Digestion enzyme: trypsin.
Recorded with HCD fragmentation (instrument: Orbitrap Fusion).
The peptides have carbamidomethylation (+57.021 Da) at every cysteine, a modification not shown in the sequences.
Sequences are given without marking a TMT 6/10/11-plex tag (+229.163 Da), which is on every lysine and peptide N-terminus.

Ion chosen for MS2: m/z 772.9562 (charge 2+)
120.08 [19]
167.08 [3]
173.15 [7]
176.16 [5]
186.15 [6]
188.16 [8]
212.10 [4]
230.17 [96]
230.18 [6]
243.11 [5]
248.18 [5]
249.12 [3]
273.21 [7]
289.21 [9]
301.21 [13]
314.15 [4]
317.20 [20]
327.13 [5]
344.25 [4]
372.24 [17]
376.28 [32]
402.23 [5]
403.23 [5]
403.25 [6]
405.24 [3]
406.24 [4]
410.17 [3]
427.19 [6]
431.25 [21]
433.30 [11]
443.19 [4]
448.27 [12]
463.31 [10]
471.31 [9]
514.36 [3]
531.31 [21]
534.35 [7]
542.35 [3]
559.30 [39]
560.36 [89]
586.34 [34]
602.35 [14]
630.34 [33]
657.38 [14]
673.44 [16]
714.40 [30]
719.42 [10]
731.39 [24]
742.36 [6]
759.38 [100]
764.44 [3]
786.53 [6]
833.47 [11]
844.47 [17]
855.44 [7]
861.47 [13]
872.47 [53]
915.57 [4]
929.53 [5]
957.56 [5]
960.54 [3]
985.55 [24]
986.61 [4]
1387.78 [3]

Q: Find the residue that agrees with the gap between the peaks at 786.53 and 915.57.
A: Difference 129.04, in line with glutamate (E) (residue mass 129.04).

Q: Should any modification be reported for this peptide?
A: No reportable modification.

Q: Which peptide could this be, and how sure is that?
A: SNQAELLPSK
ID confidence: 99%

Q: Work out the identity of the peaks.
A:
* 759.38 = b5
* 230.17 = intact tag
* 560.36 = y3
* 872.47 = b6
* 559.30 = b3
* 630.34 = b4
* 376.28 = y1
* 985.55 = b7
* 731.39 = a5
* 431.25 = b2
* 531.31 = a3
* 317.20 = b1
* 844.47 = a6
* 673.44 = y4
* 602.35 = a4
* 463.31 = y2
* 289.21 = a1
* 855.44 = b6-NH3
* 742.36 = b5-NH3
* 403.25 = a2
* 786.53 = y5
* 243.11 = NQ internal
* 957.56 = a7
* 314.15 = NQA internal
* 443.19 = NQAE internal
* 915.57 = y6
* 986.61 = y7
* 542.35 = y3-H2O
* 764.44 = prec-NH3 2+

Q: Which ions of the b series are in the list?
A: b1, b2, b3, b4, b5, b6 and b7.

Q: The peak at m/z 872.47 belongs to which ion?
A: The signal at m/z 872.47 corresponds to b6, namely the first 6 residues (SNQAEL), charge 1+.